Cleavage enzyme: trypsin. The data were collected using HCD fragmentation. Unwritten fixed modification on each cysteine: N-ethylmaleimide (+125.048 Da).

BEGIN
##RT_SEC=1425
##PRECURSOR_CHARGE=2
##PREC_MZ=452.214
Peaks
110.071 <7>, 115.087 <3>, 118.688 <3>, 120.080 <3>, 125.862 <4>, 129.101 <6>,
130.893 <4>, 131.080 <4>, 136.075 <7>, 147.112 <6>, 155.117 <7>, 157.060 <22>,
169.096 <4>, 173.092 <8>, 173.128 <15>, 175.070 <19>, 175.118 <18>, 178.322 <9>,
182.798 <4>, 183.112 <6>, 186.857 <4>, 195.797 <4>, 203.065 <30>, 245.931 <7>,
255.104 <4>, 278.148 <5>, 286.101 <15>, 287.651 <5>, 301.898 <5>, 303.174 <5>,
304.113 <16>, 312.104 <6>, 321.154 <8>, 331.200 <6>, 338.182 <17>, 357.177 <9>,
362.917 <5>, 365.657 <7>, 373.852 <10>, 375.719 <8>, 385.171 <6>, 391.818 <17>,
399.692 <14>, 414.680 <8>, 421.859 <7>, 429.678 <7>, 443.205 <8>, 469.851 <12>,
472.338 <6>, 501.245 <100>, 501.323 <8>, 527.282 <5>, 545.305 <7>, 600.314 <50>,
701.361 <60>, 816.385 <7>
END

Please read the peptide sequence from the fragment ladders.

Taking the precursor at m/z 452.214 with its charge of 2+, we get a neutral mass of 902.413 Da.

Start at 19.018 (water plus a proton) and follow the y series from the C-terminus:
y1 175.118: +156.100 = R
y2 338.182: +163.064 = Y
y3 501.245: +163.063 = Y
y4 600.314: +99.069 = V
y5 701.361: +101.047 = T
y6 816.385: +115.024 = D
The gap from the last y ion to the whole peptide (MH+) is 87.04, which corresponds to S

With a proton (1.007) as the starting point, the b ladder from the N-terminus reads:
b2 203.065: +202.058 = a mass that would fit A + M, or D + S
b3 304.113: +101.048 = T

So the match is SDTVYYR, and its mass works out to 902.413 Da.

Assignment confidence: 0.99
Peak identities: 136.08 imm Y, 175.07 a2, 175.12 y1, 203.07 b2, 286.10 b3-H2O, 304.11 b3, 321.15 y2-NH3, 338.18 y2, 385.17 b4-H2O, 399.69 y6-H2O++, 443.21 precursor-H2O++, 501.25 y3, 600.31 y4, 701.36 y5, 816.39 y6